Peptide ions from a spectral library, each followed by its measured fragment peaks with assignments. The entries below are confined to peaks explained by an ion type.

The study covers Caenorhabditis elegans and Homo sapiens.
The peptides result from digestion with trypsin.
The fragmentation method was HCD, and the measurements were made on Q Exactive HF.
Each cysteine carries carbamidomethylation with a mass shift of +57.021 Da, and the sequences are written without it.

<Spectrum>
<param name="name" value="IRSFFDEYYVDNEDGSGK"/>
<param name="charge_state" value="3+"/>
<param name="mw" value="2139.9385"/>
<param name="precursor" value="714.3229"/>
<mz_values>895.433 821.332 1058.495 920.396 147.113 766.390 348.189 706.299 1030.495 1221.554 1083.452 204.135 463.216 187.108</mz_values>
<intensity_values>100 99 78 64 61 61 48 39 37 27 25 20 20 17</intensity_values>
<label>"b7" "y8" "b8" "y9" "y1" "b6" "y4" "y7" "a8" "b9" "y10" "y2" "y5" "y2-17"</label>
</Spectrum>
Conf.: firm, 99%

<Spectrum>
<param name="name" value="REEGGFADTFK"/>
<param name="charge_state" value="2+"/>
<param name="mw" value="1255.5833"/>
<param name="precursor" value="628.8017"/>
<mz_values>147.113 120.081 862.370 129.103 130.086 294.181 395.229 963.419 676.305 1082.493 747.343 620.291 945.404 187.071 845.346 619.794 529.236 415.193 719.345 1110.478 159.077 276.169 935.422 431.689 648.312 510.253 374.174 101.108</mz_values>
<intensity_values>100 92 70 64 55 35 26 25 18 16 15 14 13 12 11 10 10 10 10 10 9 7 5 5 5 5 4 4</intensity_values>
<label>"y1" "immonium F" "b8" "y1-18" "y1-17" "y2" "y3" "b9" "b6" "a10" "b7" "precursor-17^2+" "b9-18" "int(EG)" "b8-17" "precursor-18^2+" "b5" "b3" "a7" "b10" "int(EG-28)" "y2-18" "a9" "b8^2+" "a6" "y4" "b7^2+" "immonium K"</label>
</Spectrum>
Conf.: firm, 99%

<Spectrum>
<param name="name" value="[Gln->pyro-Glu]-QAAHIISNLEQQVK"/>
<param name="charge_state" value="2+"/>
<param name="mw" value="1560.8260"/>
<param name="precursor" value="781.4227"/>
<mz_values>391.172 110.072 504.257 363.177 147.113 476.262 1058.587 945.501 129.102 617.340 201.123 1060.543 173.129 130.087 818.415 931.500 246.181 1171.671 240.098 257.124 202.083 374.241 485.277 258.108 1188.609 215.138 226.120 243.132 357.215 251.150 223.156 200.140 502.300 800.409 315.166 228.134 155.082</mz_values>
<intensity_values>100 51 45 44 33 31 27 25 25 23 21 17 17 14 14 14 14 11 11 9 9 9 8 8 7 7 7 7 7 7 7 6 6 6 6 6 5</intensity_values>
<label>"b4" "immonium H" "b5" "a4" "y1" "a5" "y9" "y8" "y1-18" "b6" "int(IS)" "b10" "int(IS-28)" "y1-17" "b8" "b9" "y2" "y10" "int(EQ-18)" "int(QQ)" "int(SN)" "y3" "y4-17" "int(EQ)" "b11" "int(LE-28)" "a3" "int(LE)" "y3-17" "int(HI)" "int(HI-28)" "int(NL-28)" "y4" "b8-18" "int(ISN)" "int(NL)" "a2"</label>
</Spectrum>
Conf.: firm, 99%

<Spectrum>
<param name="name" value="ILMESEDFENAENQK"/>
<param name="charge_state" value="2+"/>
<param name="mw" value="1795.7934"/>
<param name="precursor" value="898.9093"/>
<mz_values>199.181 227.176 261.090 389.215 147.113 129.103 1094.469 1310.539 832.383 186.088 589.293 233.095 1439.592 1223.515 217.137 130.086 979.445 518.258 703.334 258.145 245.132 332.109 372.186 374.173 243.108 348.121 814.360 1293.525 244.091 1421.573 275.173 358.217 1206.485</mz_values>
<intensity_values>100 96 34 30 30 27 24 24 23 21 20 18 17 16 16 16 16 15 15 15 13 10 9 9 8 8 8 8 8 8 7 7 7</intensity_values>
<label>"a2" "b2" "int(ME)" "y3" "y1" "y1-18" "b9" "y11" "y7" "int(NA)" "y5" "int(ME-28)" "y12" "y10" "int(LM-28)" "y1-17" "y8" "y4" "b6" "y2-17" "int(LM)" "int(SED)" "y3-17" "int(LME)" "int(NQ)" "int(MES)" "y7-18" "y11-17" "int(EN)" "y12-18" "y2" "b3" "y10-17"</label>
</Spectrum>
Conf.: firm, 99%

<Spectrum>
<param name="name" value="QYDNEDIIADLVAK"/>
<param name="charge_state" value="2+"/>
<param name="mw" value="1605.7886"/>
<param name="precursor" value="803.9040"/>
<mz_values>136.076 300.155 218.150 147.113 264.134 129.102 729.455 616.373 430.302 413.242 317.218 130.086 842.533 201.124 275.103 957.570 633.218 545.329</mz_values>
<intensity_values>100 62 25 20 19 18 14 14 13 12 11 10 9 9 9 8 8 7</intensity_values>
<label>"immonium Y" "int(IAD)" "y2" "y1" "a2" "y1-18" "y7" "y6" "y4" "int(DIIA)" "y3" "y1-17" "y8" "y2-17" "b2-17" "y9" "b5-17" "y5"</label>
</Spectrum>
Conf.: firm, 99%

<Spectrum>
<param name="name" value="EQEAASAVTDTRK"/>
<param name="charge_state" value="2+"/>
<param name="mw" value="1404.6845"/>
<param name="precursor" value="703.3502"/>
<mz_values>240.098 877.474 404.263 948.513 369.140 129.102 620.336 1148.593 201.087 1019.554 440.177 258.109 147.113 790.441 102.055 719.408 241.082 130.087 387.150 159.077 171.112 694.342 272.126 201.122 373.181</mz_values>
<intensity_values>100 81 63 62 61 54 48 45 45 44 40 37 36 34 34 33 27 25 22 19 19 17 16 16 13</intensity_values>
<label>"b2-18" "y8" "y3" "y9" "b3-18" "y1-18" "y5" "y11" "int(EA)" "y10" "b4-18" "b2" "y1" "y7" "a1" "y6" "b2-17" "y1-17" "b3" "int(AS)" "int(AV)" "precursor-18^2+" "int(EAA)" "int(VT)" "int(DTR)"</label>
</Spectrum>
Conf.: firm, 99%